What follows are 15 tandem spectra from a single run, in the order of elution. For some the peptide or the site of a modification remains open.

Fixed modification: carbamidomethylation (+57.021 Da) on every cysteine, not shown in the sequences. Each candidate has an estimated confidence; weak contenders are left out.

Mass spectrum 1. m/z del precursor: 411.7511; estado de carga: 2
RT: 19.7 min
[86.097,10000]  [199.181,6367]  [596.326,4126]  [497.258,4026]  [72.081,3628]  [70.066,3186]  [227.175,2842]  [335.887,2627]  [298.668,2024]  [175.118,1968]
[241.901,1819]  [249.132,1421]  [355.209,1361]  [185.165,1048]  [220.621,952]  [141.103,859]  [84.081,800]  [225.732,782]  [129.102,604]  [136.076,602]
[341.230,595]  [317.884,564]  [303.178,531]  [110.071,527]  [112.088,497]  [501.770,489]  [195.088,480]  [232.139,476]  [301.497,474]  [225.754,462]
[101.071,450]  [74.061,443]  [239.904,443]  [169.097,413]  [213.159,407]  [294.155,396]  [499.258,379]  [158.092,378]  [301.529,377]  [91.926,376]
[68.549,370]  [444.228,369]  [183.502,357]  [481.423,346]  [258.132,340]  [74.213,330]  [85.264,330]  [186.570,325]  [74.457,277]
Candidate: LLVGHQR
ID confidence: favoured
Measured neutral mass: 821.488 Da
Interpreted peaks: 175.118 is y1, 303.178 is y2, 497.258 is y4, 249.132 is y4(2+), 596.326 is y5, 298.668 is y5(2+), 355.209 is y6(2+), 227.175 is b2, 158.092 is y1-NH3, 199.181 is a2, 185.165 is int LV-CO, 195.088 is int GH, 213.159 is int LV, 294.155 is int VGH, 72.081 is imm(V), 86.097 is imm(L/I), 101.071 is imm(Q), 110.071 is imm(H), 112.088 is imm(R-NH3)

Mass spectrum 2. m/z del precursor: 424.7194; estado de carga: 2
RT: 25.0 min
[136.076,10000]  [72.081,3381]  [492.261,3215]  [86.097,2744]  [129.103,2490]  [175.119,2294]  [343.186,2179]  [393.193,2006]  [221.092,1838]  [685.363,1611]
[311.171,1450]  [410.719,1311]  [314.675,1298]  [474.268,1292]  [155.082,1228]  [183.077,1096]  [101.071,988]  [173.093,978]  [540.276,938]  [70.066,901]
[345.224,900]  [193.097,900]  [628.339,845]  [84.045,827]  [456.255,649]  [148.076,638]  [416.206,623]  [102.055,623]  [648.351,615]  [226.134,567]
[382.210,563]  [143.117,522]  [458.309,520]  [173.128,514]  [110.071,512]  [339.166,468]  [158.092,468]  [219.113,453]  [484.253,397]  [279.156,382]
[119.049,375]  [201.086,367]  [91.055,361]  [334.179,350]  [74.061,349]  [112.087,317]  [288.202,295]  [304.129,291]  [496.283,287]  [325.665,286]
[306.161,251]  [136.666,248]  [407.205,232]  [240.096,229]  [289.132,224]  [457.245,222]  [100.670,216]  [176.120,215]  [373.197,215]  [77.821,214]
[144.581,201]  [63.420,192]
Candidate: EAGVVSMR
ID confidence: probable
Modifications: none
Protein match: RNA polymerase sigma factor SigA (sigA, A0ABY6ID11)
Measured neutral mass: 847.424 Da
Interpreted peaks: 175.119 is y1, 306.161 is y2, 393.193 is y3, 492.261 is y4, 648.351 is y6, 201.086 is b2, 158.092 is y1-NH3, 289.132 is y2-NH3, 183.077 is b2-H2O, 240.096 is b3-H2O, 339.166 is b4-H2O, 102.055 is a1, 173.093 is a2, 416.206 is precursor-NH3(2+), 72.081 is imm(V), 84.045 is imm(E-H2O), 112.087 is imm(R-NH3), 176.120 is y1 M+1

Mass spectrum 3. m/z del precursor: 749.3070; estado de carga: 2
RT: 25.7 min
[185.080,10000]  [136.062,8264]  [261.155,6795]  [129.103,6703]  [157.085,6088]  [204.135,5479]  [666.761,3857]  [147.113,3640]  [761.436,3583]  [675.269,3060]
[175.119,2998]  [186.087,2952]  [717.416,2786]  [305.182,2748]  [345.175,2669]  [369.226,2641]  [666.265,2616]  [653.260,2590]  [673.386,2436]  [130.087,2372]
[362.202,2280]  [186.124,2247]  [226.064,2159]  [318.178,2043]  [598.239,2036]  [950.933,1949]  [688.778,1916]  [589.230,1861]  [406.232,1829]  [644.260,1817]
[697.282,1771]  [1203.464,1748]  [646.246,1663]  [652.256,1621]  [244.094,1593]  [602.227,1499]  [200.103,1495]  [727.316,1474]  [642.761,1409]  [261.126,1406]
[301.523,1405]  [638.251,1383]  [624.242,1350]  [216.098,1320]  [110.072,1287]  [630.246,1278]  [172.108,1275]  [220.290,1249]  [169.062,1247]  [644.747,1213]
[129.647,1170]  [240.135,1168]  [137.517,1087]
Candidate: unassigned
Measured neutral mass: 1496.599 Da

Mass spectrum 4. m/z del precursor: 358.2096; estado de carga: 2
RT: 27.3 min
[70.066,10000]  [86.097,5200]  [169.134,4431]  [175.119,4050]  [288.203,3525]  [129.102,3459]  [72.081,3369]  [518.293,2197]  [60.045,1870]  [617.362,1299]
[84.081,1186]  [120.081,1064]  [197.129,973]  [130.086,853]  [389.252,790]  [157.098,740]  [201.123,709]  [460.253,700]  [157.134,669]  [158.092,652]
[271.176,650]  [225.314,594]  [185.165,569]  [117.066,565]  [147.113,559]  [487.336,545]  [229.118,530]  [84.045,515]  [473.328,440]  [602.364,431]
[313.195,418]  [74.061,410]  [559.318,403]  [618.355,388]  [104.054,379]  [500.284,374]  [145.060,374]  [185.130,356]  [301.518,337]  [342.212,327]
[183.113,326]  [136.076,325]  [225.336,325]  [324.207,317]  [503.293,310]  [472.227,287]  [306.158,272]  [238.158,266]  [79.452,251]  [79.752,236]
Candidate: GVVGDLR
ID confidence: uncertain
Measured neutral mass: 714.405 Da
Interpreted peaks: 175.119 is y1, 288.203 is y2, 460.253 is y4, 559.318 is y5, 157.098 is b2, 158.092 is y1-NH3, 271.176 is y2-NH3, 238.158 is b3-H2O, 129.102 is a2, 72.081 is imm(V), 86.097 is imm(L/I)

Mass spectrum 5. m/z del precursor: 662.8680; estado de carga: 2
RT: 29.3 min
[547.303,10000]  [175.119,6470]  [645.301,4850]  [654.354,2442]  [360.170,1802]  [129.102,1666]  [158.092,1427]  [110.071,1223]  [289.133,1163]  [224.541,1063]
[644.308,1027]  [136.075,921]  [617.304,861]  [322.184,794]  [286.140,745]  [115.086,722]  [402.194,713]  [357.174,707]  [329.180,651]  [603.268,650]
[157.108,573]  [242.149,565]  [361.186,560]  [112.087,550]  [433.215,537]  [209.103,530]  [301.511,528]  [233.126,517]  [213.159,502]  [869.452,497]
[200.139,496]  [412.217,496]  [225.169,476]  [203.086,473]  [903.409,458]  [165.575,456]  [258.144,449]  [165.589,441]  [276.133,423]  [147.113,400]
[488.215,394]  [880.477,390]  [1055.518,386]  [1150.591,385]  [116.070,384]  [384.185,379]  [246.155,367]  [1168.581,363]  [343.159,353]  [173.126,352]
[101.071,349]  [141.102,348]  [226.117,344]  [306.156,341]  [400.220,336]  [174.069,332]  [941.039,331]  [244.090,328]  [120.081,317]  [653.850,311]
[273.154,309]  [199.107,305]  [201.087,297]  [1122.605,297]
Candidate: RLWAAGPQAGAAR
ID confidence: uncertain
Measured neutral mass: 1323.721 Da
Interpreted peaks: 175.119 is y1, 246.155 is y2, 869.452 is y10, 1055.518 is y11, 880.477 is b8, 1150.591 is b12, 157.108 is y1-H2O, 158.092 is y1-NH3, 1122.605 is a12, 653.850 is precursor-H2O(2+), 654.354 is precursor-NH3(2+), 226.117 is int AGP, 101.071 is imm(Q), 112.087 is imm(R-NH3)

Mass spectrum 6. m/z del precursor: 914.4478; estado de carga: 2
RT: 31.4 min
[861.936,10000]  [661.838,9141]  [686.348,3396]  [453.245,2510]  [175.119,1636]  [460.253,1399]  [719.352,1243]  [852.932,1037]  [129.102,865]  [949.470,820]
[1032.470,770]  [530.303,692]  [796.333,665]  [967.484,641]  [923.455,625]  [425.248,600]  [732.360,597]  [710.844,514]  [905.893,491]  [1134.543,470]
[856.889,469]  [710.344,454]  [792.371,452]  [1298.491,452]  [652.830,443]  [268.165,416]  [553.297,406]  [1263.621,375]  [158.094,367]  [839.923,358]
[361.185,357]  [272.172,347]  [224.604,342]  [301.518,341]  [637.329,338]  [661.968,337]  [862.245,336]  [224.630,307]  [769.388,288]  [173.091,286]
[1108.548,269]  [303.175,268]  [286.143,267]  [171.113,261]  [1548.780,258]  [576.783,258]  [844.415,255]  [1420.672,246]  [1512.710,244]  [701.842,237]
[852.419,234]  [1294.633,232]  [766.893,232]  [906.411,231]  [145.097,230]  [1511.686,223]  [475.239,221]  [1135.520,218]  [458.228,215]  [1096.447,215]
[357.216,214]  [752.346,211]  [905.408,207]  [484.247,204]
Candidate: none found
Measured neutral mass: 1826.881 Da

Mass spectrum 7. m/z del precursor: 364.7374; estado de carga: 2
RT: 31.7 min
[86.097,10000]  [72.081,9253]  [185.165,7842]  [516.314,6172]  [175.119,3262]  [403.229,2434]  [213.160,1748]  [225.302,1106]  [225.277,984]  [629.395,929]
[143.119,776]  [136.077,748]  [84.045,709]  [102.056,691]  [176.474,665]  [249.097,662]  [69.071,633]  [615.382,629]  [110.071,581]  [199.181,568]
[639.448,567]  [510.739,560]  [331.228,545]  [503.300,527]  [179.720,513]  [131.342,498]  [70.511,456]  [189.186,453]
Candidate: unassigned
Measured neutral mass: 727.460 Da

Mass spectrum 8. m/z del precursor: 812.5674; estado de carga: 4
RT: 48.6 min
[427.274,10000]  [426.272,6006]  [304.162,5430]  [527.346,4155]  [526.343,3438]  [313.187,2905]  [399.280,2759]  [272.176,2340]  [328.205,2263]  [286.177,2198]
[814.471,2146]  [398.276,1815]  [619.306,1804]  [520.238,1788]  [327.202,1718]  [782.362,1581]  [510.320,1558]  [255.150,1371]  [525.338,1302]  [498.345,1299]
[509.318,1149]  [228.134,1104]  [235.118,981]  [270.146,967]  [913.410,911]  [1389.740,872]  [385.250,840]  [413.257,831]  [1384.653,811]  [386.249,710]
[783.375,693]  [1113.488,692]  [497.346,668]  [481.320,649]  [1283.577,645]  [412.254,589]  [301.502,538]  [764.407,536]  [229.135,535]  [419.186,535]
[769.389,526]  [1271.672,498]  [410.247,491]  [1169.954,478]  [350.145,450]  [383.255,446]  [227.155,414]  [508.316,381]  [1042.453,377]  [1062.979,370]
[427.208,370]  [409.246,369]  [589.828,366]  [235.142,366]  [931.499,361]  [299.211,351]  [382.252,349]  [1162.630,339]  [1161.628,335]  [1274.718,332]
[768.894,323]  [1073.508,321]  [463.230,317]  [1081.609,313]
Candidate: no confident match
Measured neutral mass: 3246.240 Da

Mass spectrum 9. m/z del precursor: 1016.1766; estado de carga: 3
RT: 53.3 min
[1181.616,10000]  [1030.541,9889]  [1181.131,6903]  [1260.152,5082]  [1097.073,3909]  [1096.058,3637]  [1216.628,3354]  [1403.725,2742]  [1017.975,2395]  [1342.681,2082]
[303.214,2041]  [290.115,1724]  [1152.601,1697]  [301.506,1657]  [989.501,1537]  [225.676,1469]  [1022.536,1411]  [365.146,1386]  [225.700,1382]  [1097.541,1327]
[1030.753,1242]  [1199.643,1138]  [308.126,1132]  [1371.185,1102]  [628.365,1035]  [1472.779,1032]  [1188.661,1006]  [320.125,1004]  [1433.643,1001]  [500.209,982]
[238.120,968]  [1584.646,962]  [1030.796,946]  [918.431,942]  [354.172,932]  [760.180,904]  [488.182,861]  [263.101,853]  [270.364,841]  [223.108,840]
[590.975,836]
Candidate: GSYGYSAGLMPTSFRPGETLIGTAAEEKR
ID confidence: probable
Modifications: none
Protein match: histidine kinase (OGH68_27195, A0ABY6IFS0)
Measured neutral mass: 3045.508 Da
Interpreted peaks: 303.214 is y2, 1188.661 is y11, 1030.541 is y19(2+), 1096.058 is y20(2+), 1152.601 is y21(2+), 1181.131 is y22(2+), 1216.628 is y23(2+), 1260.152 is y24(2+), 308.126 is b3, 365.146 is b4, 290.115 is b3-H2O

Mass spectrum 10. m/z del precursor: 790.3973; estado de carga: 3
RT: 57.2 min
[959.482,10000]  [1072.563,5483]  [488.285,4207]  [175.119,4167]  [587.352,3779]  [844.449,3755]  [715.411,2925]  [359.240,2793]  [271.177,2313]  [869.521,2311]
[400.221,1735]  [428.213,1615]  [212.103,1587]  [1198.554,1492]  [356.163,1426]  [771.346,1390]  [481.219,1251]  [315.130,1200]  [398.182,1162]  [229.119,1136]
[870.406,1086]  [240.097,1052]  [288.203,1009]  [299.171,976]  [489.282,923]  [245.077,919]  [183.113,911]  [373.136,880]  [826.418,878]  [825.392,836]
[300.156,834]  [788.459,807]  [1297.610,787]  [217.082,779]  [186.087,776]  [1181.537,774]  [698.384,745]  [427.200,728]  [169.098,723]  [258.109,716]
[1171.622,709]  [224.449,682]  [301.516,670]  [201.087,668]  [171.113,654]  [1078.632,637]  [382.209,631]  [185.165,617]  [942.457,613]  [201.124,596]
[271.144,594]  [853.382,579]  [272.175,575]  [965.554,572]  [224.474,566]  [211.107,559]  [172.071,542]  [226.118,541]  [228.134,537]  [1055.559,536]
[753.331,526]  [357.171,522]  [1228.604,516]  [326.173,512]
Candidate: unidentified
Measured neutral mass: 2368.170 Da

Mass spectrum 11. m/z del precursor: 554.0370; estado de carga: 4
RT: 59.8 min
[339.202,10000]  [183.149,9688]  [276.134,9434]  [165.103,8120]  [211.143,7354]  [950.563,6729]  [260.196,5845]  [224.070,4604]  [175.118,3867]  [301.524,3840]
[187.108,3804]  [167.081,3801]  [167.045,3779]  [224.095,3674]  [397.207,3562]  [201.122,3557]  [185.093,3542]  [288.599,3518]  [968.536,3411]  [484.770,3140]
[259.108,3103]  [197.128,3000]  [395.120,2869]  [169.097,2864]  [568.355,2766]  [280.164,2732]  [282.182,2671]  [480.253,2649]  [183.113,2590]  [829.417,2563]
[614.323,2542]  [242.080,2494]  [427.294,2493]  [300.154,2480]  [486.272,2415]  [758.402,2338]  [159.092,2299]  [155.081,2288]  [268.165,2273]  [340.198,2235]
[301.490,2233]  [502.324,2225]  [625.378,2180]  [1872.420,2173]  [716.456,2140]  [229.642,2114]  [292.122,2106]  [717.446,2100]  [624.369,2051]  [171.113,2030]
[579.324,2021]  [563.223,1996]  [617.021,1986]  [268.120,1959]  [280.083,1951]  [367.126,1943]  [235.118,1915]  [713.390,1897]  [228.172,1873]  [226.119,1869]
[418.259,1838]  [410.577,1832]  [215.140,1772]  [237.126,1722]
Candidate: none found
Measured neutral mass: 2212.119 Da

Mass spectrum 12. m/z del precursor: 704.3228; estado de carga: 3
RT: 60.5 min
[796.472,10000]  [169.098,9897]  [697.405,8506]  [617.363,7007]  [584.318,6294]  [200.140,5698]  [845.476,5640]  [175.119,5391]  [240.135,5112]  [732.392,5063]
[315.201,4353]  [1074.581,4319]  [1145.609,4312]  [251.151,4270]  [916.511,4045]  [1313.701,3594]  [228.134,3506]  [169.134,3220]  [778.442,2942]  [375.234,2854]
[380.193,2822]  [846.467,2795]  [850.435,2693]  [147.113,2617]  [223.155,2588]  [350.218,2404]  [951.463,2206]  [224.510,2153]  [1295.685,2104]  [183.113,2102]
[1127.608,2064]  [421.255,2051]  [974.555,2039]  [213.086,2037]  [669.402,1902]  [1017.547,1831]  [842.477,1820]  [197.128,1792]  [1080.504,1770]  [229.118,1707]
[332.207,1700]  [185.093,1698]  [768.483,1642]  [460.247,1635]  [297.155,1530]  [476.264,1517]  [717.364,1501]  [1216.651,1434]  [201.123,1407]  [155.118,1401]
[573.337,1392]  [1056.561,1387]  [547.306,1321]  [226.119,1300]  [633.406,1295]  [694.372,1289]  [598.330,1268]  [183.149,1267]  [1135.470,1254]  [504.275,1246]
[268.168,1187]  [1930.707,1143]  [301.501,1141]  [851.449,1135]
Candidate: none found
Measured neutral mass: 2109.947 Da

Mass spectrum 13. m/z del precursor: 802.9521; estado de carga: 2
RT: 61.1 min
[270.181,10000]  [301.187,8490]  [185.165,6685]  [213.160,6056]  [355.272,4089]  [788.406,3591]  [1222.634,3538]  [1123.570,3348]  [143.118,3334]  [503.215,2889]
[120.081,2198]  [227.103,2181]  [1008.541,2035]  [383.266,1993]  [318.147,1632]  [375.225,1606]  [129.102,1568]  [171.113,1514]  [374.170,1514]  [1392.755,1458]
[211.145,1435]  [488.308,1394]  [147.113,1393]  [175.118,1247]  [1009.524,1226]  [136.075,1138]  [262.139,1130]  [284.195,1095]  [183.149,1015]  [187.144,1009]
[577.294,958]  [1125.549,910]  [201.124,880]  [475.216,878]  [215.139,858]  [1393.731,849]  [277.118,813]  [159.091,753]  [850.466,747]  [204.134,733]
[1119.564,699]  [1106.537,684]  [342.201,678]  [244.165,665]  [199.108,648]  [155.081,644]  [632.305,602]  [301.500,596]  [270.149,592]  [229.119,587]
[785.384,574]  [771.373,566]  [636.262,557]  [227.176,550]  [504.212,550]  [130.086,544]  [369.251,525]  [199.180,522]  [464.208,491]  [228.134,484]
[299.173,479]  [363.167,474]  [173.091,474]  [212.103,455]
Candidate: VLGIVNGTTNFILDK isolated at M+1
ID confidence: probable
Modifications: none
Measured neutral mass: 1603.890 Da (M+1 peak)
Interpreted peaks: 147.113 is y1, 262.139 is y2, 375.225 is y3, 488.308 is y4, 850.466 is y7, 1008.541 is y9, 213.160 is b2, 270.181 is b3, 383.266 is b4, 129.102 is y1-H2O, 130.086 is y1-NH3, 185.165 is a2, 355.272 is a4, 284.195 is int LGI, 342.201 is int ILD, 363.167 is int TNF, 374.170 is int NGTT, 120.081 is imm(F)

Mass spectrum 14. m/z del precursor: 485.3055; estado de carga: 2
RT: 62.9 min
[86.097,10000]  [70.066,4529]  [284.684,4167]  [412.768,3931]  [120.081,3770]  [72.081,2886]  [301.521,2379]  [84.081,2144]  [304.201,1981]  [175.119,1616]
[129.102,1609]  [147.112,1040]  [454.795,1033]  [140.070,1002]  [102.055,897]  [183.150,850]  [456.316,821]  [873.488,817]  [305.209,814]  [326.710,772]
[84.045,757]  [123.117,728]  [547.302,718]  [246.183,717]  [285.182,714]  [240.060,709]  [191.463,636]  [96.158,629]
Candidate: unassigned
Measured neutral mass: 968.596 Da

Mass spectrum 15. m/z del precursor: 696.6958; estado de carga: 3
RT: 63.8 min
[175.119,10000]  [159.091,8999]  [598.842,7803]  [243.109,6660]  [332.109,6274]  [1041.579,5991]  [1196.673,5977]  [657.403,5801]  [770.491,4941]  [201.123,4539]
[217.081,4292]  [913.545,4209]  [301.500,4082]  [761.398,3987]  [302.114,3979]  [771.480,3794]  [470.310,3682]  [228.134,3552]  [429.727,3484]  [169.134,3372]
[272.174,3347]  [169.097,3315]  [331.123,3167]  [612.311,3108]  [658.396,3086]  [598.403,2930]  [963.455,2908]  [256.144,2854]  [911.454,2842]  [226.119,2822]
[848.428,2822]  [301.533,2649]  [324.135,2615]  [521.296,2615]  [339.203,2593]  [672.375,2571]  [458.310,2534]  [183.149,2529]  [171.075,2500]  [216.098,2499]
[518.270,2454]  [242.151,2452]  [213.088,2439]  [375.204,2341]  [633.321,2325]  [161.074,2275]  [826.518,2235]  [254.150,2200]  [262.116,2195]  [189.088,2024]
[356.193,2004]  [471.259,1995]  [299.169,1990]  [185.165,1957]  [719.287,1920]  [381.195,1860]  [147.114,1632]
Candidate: TDDWINFPWSVEKPVVR
ID confidence: probable
Modifications: none
Protein match: Phosphoribosyltransferase (OGH68_19510, A0ABY6I8W2)
Measured neutral mass: 2087.066 Da
Interpreted peaks: 175.119 is y1, 470.310 is y4, 598.403 is y5, 826.518 is y7, 913.545 is y8, 1196.673 is y10, 598.842 is y10(2+), 672.375 is y11(2+), 217.081 is b2, 332.109 is b3, 189.088 is a2, 375.204 is int INF, 159.091 is imm(W)

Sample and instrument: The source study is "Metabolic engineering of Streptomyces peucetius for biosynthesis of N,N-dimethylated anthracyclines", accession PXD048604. The analysed material came from Streptomyces peucetius subsp. caesius. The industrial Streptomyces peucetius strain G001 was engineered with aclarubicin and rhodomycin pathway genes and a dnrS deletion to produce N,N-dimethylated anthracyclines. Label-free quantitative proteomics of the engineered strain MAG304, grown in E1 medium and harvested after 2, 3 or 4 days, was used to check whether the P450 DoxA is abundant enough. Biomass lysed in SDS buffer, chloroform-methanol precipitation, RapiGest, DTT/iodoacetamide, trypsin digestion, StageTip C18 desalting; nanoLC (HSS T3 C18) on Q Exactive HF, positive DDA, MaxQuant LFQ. The digestion used trypsin. Mass spectrometer: Q Exactive HF. Fragmentation method: HCD.